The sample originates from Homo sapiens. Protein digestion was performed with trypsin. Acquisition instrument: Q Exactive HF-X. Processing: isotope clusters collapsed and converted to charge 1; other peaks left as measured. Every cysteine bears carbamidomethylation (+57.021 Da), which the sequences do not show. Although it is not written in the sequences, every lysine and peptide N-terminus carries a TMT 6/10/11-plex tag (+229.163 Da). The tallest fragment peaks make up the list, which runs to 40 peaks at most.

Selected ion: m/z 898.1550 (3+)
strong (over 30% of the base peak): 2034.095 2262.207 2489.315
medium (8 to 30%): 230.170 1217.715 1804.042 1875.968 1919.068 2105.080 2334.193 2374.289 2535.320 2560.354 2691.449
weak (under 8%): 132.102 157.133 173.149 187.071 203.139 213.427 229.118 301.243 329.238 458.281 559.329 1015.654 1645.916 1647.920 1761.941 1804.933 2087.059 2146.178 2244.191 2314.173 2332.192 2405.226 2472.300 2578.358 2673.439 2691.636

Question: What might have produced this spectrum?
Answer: VETVKSDNKDDDIDIDAI
Assignment confidence: firm, 99%

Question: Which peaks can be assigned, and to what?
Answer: y1 = 132.102 | internal DA = 187.071 | y2 = 203.139 | internal DI = 229.118 | tag ion = 230.170 | a1 = 301.243 | b1 = 329.238 | b2 = 458.281 | b3 = 559.329 | b5 = 1015.654 | b7 = 1217.715 | b10 = 1804.042 | b11 = 1919.068 | b12 = 2034.095 | b14-H2O = 2244.191 | b14 = 2262.207 | b16-H2O = 2472.300

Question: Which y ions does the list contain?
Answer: y1 and y2.

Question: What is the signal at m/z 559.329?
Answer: The m/z 559.329 peak is b3, meaning the first 3 residues (VET), charge 1+.

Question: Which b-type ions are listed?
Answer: b1, b2, b3, b5, b7, b10, b11, b12 and b14.

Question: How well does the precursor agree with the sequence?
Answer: Theoretical m/z = 898.1547, thus error = +0.3 ppm.